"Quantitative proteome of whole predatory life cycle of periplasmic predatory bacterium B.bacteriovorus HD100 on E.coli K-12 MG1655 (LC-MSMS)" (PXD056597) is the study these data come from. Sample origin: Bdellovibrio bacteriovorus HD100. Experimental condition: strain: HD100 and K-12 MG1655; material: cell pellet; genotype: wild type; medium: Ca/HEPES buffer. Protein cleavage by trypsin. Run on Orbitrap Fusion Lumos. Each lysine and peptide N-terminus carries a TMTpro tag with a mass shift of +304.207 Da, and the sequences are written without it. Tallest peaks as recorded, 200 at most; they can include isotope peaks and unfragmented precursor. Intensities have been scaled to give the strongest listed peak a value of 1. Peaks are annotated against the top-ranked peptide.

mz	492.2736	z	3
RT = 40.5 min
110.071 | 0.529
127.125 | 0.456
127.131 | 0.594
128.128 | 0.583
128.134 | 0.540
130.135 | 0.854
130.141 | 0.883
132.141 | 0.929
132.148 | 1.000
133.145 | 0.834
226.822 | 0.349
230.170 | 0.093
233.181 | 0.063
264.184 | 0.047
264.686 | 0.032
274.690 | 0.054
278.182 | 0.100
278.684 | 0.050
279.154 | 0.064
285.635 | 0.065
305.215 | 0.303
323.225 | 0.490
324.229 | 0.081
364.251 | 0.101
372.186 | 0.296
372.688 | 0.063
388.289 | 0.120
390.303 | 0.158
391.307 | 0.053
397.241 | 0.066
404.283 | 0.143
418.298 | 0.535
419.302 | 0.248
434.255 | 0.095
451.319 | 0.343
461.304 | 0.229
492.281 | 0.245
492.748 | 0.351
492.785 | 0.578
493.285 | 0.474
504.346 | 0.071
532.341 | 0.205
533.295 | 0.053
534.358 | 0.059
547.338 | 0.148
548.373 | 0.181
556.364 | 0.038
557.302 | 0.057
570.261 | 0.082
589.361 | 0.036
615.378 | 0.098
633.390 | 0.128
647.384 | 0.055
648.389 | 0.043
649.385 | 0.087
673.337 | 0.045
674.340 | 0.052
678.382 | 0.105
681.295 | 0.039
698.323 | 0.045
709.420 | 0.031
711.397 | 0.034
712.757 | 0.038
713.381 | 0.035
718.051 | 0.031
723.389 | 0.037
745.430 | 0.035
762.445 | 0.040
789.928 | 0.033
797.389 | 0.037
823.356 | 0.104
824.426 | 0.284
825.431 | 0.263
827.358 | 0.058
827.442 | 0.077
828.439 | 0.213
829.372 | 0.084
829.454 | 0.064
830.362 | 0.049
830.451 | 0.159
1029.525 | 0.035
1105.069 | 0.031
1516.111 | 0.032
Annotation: [(451.319, "y1 +K"), (713.381, "y3 +DM[Oxidation]"), (404.283, "b1 +V"), (461.304, "b2 +G"), (532.341, "b3 +A"), (633.390, "b4 +T"), (534.358, "y2-CH4SO"), (649.385, "y3-CH4SO"), (615.378, "b4-H2O"), (504.346, "a3"), (305.215, "cleaved tag"), (127.125, "reporter ion"), (127.131, "reporter ion"), (128.128, "reporter ion"), (128.134, "reporter ion"), (130.135, "reporter ion"), (130.141, "reporter ion"), (132.141, "reporter ion"), (132.148, "reporter ion"), (133.145, "reporter ion")]
Candidates, best first:
* VGATEDM[Oxidation]K, 99%
PTMs: oxidation on M7 | Precursor error: -0.3 ppm | Matched intensity: 51% | Organism: Bdellovibrio bacteriovorus